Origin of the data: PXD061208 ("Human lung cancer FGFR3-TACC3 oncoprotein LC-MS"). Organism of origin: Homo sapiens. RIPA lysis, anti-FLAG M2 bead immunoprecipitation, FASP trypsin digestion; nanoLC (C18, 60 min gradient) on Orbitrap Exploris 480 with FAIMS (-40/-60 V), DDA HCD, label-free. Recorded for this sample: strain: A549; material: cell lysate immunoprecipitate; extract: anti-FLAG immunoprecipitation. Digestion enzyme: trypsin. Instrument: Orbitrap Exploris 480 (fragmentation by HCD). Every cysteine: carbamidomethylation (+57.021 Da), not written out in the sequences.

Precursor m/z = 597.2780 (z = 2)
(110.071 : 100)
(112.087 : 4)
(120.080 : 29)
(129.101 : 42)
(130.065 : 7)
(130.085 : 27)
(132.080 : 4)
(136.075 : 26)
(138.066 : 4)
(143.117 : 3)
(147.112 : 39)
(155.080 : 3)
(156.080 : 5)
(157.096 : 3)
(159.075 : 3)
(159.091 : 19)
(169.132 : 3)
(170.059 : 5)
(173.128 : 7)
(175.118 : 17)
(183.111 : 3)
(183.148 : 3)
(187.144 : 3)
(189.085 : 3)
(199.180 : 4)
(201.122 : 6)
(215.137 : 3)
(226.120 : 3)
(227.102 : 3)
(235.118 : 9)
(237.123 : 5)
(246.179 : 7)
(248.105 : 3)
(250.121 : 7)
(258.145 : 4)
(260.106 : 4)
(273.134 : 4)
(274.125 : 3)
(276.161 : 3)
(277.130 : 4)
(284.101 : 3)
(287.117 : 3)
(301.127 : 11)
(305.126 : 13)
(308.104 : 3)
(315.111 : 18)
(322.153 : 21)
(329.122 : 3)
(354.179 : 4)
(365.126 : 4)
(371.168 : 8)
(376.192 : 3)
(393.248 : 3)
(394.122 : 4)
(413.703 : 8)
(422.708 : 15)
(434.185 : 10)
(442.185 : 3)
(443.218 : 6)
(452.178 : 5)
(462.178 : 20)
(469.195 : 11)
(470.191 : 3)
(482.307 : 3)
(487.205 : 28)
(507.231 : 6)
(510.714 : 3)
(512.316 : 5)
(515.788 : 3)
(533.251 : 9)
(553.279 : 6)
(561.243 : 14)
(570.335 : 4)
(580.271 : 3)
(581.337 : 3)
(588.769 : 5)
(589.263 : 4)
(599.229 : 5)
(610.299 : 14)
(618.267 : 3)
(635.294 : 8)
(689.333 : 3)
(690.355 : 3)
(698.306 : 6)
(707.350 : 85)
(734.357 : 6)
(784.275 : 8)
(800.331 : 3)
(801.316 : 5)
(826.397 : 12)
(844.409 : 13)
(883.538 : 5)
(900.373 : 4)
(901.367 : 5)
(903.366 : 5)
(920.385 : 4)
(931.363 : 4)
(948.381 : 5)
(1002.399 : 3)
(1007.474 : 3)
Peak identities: 147.112 y1; 246.179 y2; 393.248 y3; 553.279 y4; 610.299 y5; 707.350 y6; 354.179 y6^2; 844.409 y7; 422.708 y7^2; 1007.474 y8; 487.205 b3; 801.316 b6; 948.381 b7; 129.101 y1-H2O; 130.085 y1-NH3; 469.195 b3-H2O; 322.153 a2; 920.385 a7; 588.769 parent-NH3^2; 155.080 PG internal; 235.118 HP internal; 273.134 YH-CO internal; 301.127 YH internal; 308.104 CF internal; 315.111 PGC internal; 365.126 GCF internal; 462.178 PGCF internal; 561.243 PGCFV internal; 110.071 Imm-H; 120.080 Imm-F; 136.075 Imm-Y; 159.091 Imm-W
Plausible peptides:
- WYHPGCFVK, near certain, 99%
Chemical formula: C58H76N14O12S | Monoisotopic mass: 1192.5488 Da | Precursor error: -6.1 ppm | Intensity explained: 65% | Bonds covered: 8 of 8 | Protein match: Poly [ADP-ribose] polymerase 1 (PARP1, P09874) | Residues: 157-165 | Organism: Homo sapiens | Neutral mass: 1192.541 Da | Stretches of unproven order: none